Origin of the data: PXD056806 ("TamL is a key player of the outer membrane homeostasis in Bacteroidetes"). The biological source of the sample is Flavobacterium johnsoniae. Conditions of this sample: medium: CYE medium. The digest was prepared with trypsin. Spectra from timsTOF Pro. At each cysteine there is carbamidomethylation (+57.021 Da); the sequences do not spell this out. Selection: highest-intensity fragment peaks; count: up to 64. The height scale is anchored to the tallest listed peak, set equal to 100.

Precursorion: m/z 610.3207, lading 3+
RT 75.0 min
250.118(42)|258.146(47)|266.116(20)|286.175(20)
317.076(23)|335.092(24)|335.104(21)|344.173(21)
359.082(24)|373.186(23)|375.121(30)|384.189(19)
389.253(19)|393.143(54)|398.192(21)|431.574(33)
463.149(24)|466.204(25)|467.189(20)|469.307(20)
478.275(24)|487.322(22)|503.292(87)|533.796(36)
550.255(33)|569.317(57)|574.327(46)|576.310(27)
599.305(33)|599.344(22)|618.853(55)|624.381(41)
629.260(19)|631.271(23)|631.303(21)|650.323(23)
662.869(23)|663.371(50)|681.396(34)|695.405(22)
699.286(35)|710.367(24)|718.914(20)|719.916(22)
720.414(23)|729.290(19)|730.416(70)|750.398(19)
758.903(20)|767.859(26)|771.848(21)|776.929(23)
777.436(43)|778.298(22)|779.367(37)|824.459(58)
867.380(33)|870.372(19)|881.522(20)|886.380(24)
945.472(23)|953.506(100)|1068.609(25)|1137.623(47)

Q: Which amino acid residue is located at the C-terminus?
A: Lysine (K).

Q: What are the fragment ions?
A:
y4+: 487.322
y5+ +H: 624.381
y7+ +EA: 824.459
y8+ +E: 953.506
y9++ +L: 533.796
y10+ +A: 1137.623
y10++: 569.317
y11++ +V: 618.853
y13++ +LS: 718.914
b3+ +NYD: 393.143
a2+: 250.118
int(SVA): 258.146
int(EAHQ): 466.204
int(EEAH): 467.189
int(HQLV): 478.275

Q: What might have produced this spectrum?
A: NYDLSVALEEAHQLVK (very high)
Further peaks fit a co-eluting peptide: HNFGENVSLTGVAGGTIR (3+, m/z 610.32): y3+ 389.253, y5+ 503.292, y6+ 574.327, b6+ 699.286, y8+ 730.416